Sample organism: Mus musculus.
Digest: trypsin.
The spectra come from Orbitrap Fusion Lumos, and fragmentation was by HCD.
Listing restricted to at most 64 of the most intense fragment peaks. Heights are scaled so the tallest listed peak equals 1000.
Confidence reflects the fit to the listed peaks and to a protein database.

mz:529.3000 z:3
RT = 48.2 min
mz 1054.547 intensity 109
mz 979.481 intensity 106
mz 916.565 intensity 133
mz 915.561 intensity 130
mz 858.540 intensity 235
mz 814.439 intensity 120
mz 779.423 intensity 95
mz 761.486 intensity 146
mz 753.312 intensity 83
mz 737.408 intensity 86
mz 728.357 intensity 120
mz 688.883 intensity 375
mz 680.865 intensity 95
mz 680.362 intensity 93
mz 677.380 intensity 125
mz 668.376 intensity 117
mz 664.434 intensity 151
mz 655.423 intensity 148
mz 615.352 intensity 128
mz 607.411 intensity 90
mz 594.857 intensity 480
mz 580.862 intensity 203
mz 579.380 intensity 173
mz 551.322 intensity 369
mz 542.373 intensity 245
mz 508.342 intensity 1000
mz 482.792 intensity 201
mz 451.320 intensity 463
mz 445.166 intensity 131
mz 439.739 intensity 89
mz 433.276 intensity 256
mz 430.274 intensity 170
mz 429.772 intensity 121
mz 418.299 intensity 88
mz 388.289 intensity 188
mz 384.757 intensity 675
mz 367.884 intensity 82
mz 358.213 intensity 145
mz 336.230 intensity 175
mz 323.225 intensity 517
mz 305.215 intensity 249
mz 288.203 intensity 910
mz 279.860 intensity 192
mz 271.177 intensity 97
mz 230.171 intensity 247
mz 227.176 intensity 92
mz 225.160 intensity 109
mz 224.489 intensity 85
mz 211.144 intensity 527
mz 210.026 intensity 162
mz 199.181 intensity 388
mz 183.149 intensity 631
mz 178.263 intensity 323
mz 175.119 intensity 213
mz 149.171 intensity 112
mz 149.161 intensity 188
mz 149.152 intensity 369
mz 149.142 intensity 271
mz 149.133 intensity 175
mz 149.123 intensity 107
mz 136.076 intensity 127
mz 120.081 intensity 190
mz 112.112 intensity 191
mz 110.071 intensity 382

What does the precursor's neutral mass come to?
M = (m/z − 1.00728) × 3 = 1584.878 Da.

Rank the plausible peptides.
ILC[Carbamidomethyl]FHGPPGVGK[TMTpro]
Confidence: 99%

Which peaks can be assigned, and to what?
y1 = 451.320, y2 = 508.342, y3 = 607.411, y4 = 664.434, y5 = 761.486, y6 = 858.540, y6++ = 429.772, y7 = 915.561, y10++ = 680.362, b2 = 227.176, b6 = 728.357, b9 = 979.481, a2 = 199.181, int. C[Carbamidomethyl]FH = 445.166, imm. H = 110.071, imm. F = 120.081, intact tag = 305.215, y10++ M+1 = 680.865, y7 M+1 = 916.565

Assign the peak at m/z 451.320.
The annotation at m/z 451.320 is y1, which stands for the last residue (K), charge 1+.

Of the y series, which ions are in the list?
y1, y2, y3, y4, y5, y6, y7 and y10.